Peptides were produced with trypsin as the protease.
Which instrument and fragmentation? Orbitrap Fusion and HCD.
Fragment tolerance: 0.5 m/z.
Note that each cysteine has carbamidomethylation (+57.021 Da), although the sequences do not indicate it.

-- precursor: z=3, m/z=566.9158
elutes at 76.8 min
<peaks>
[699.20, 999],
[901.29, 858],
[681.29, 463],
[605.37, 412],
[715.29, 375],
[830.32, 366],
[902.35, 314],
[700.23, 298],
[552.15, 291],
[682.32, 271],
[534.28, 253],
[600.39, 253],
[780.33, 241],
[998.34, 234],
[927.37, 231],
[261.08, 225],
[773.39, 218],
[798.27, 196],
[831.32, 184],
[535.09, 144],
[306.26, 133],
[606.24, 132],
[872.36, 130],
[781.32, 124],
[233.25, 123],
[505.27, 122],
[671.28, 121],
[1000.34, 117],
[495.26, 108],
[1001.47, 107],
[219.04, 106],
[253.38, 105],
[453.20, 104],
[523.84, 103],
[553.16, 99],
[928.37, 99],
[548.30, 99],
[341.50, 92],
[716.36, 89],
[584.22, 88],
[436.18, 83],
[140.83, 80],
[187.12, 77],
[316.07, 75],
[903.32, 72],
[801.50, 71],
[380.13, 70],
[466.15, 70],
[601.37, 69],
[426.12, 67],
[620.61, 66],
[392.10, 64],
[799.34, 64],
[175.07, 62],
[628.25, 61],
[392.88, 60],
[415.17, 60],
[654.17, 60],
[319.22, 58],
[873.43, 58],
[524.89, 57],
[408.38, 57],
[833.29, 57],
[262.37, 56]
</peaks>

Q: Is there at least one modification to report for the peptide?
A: None.

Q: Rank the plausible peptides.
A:
* HGANDGFVADDFFMR | 0.99

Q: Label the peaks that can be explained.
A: 699.20 b7+, 901.29 y7+, 715.29 y5+, 830.32 y6+, 902.35 y7+ iso1, 700.23 b7+ iso1, 552.15 b6+, 600.39 y4+, 780.33 b8-H2O+, 798.27 b8+, 831.32 y6+ iso1, 306.26 y2+, 1000.34 y8+, 495.26 b5+, 453.20 y3+, 553.16 b6+ iso1, 716.36 y5+ iso1, 436.18 y3-NH3+, 380.13 b4+, 601.37 y4+ iso1, 426.12 b9-H2O++, 799.34 b8+ iso1, 175.07 y1+

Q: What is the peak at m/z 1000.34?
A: You are looking at y8+ at m/z 1000.34, which corresponds to the last 8 residues (VADDFFMR), charge 1+.

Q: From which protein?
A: Uncharacterized protein (HMPREF0389_00797, D6GQ22), residues 70 to 84.

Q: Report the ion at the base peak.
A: The annotation at m/z 699.20 is b7+, which stands for the first 7 residues (HGANDGF), charge 1+.

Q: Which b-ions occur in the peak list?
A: b4, b5, b6, b7 and b8.